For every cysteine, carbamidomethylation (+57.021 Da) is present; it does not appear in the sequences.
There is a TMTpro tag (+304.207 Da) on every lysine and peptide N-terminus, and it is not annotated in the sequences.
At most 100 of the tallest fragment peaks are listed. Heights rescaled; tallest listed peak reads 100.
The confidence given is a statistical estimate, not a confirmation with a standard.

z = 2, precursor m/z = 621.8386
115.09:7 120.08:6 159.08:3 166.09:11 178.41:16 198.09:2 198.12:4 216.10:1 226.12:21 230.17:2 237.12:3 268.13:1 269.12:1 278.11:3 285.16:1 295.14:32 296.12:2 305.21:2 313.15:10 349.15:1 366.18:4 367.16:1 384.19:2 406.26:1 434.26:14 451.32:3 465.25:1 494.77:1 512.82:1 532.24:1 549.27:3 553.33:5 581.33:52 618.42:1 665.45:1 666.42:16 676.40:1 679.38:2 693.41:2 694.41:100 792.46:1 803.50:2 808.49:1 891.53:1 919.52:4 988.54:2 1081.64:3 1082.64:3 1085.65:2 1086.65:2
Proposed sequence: EFLPQSAF
How sure: 99%
PTMs: only the fixed ones
Elemental formula: C53[13C]7H88N10[15N]2O16
Theoretical neutral mass: 1241.6617 Da
Mass error: +0.8 ppm
Cleavages seen: 6 of 7
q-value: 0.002
Protein match: Lysosomal acid lipase/cholesteryl ester hydrolase (LIPA, P38571)
Protein's organism: Homo sapiens
Order taken from the database: P4-Q5
What each peak is:
imm. F	120.08
int. SA	159.08
y1	166.09
int. QS-18	198.09
int. PQ-28	198.12
int. QS	216.10
int. PQ	226.12
y2	237.12
int. PQS-18	295.14
whole tag	305.21
int. PQS	313.15
int. PQSA	384.19
a1	406.26
b1	434.26
y5-17	532.24
y5	549.27
a2	553.33
b2	581.33
a3	666.42
b3-18	676.40
b3	694.41
a5	891.53
b5	919.52
b6-18	988.54

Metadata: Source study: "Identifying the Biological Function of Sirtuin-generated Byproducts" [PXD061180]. In terms of species, the sample is from Homo sapiens. Sample conditions: strain: HCT116; material: cell lysate; extract: soluble fraction after 48-58 °C heat gradient; multiplexed treatments: water control, O-acetyl-ADP-ribose, ADP-ribose, nicotinamide, NAD, AMP (1 mM each). Digested with trypsin. Instrument: Orbitrap Fusion Lumos (fragmentation by HCD).